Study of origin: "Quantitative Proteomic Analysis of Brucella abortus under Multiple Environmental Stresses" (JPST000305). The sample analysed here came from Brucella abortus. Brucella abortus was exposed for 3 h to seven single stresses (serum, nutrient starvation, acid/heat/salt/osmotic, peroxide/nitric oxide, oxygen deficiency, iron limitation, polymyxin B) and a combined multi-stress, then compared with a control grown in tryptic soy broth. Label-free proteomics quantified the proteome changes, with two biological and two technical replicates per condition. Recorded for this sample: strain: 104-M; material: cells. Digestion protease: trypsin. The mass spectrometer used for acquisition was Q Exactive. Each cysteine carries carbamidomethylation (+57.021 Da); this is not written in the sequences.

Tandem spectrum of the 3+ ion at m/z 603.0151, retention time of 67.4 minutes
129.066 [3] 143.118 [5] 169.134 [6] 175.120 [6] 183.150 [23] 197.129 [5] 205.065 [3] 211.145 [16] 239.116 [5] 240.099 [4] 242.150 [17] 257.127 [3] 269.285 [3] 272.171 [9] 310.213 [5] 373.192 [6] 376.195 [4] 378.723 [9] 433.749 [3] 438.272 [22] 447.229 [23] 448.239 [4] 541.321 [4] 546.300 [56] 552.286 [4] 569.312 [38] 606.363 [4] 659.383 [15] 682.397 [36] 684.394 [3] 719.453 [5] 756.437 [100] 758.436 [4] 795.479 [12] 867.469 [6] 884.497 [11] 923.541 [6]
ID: PVLQMILQQPIVASNR
Reliability: almost certain
Mods: none
Chemical formula: C80H139N23O22S
Error: +2.7 ppm
Matched intensity: 89%
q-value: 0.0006
Protein match: Small ribosomal subunit protein uS9 (rpsI, Q57DW2)
Position in protein: 70-85
Order not fixed by the main ion series: P1-V2, S14-N15
Fragment matches:
a2	169.134
y1	175.120
internal PI-CO	183.150
b2	197.129
internal PI	211.145
internal LQ	242.150
internal QQ	257.127
b3	310.213
internal LQM	373.192
y3	376.195
y7++	378.723
y8-H2O++	433.749
b4	438.272
y4	447.229
a5	541.321
y5	546.300
b5-NH3	552.286
b5	569.312
y6	659.383
b6	682.397
y7	756.437
b7	795.479
y8-NH3	867.469
y8	884.497
b8	923.541